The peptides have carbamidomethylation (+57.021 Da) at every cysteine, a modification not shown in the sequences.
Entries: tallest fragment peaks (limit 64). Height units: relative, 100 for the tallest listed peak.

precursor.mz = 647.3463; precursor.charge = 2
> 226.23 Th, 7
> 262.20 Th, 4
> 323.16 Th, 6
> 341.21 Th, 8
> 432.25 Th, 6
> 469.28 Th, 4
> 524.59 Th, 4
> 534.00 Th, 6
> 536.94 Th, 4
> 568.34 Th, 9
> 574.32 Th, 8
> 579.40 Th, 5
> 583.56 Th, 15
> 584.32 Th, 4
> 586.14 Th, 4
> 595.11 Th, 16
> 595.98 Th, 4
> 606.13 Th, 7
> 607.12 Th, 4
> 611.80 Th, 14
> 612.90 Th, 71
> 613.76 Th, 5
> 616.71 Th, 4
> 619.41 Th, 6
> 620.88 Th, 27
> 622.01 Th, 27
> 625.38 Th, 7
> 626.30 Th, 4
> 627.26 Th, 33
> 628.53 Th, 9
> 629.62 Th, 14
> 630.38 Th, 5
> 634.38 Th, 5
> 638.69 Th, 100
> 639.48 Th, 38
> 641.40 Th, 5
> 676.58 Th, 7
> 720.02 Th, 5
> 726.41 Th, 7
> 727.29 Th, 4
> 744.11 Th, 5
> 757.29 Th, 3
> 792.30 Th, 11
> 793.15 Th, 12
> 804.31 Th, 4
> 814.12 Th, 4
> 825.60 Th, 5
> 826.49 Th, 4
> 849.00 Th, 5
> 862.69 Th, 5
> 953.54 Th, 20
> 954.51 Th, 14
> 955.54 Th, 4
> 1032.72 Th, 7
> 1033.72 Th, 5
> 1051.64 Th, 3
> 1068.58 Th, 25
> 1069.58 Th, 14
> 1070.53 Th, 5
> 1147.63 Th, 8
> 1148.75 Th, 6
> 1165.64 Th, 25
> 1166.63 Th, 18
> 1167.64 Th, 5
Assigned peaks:
262.20	y2
432.25	y4
579.40	y5
726.41	y6
825.60	y7
953.54	y9
1068.58	y10
1165.64	y11
583.56	y11++
226.23	b2
341.21	b3
469.28	b5
568.34	b6
1032.72	b10
1147.63	b11
323.16	b3-H2O
638.69	precursor-H2O++
727.29	y6 13C
954.51	y9 13C
1033.72	b10 13C
1069.58	y10 13C
1148.75	b11 13C
1166.63	y11 13C
Best match: KPDGAVFFGLDK
Confidence in the match: firm
Lower-ranked matches: none
Mods: none
Molecular formula: C61H92N14O17
Precursor error: +1.2 ppm
Cleavages seen: 9 of 11
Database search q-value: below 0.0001
Residues whose order the peaks leave open: G4-A5, G9-L10

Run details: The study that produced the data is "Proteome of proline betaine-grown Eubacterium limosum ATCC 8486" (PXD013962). Taxonomy: Eubacterium limosum. Sample conditions: strain: ATCC 8486; material: cells; medium: defined medium with 50 mM proline betaine; treatment: growth substrate proline betaine. Peptides were generated by digestion with trypsin. Analysis was carried out on Orbitrap Fusion. Expect fragment mass errors of up to 0.5 m/z.